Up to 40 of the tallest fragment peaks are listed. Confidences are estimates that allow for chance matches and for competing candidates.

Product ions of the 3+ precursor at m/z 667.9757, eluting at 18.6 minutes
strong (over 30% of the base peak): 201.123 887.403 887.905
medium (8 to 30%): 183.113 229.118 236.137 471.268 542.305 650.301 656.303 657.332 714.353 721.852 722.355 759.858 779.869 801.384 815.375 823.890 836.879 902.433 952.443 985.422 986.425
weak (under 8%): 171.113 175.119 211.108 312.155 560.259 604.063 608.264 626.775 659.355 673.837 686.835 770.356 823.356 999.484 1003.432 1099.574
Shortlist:
* EVTDDARESPTSGDAPQAR - 0.99
Calculated mass: 2000.9035 Da; Precursor mass error: +0.9 ppm; Matched intensity: 71%; Cleavages seen: 11 of 18; Source protein: AP2 domain transcription factor AP2VIII-7 (AP2VIII7, S8F0Y8); Taxon: Toxoplasma gondii; Observed mass: 2000.905 Da; Stretches of unproven order: E1-V2, A6-S9, P16-A18
Fragment assignments: 175.12 y(1) | 201.12 a(2) | 211.11 b(2)-H2O | 229.12 b(2) | 236.14 y(4)(2+) | 312.16 b(3)-H2O | 471.27 y(4) | 542.31 y(5) | 657.33 y(6) | 714.35 y(7) | 721.85 y(14)(2+) | 722.36 y(14)(2+)+i | 770.36 y(15)-H2O(2+) | 801.38 y(8) | 836.88 y(16)(2+) | 887.40 y(17)(2+) | 887.91 y(17)(2+)+i | 902.43 y(9) | 985.42 b(9)-H2O | 999.48 y(10) | 1003.43 b(9)

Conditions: The sample is from Toxoplasma gondii ME49. For digestion, trypsin was used.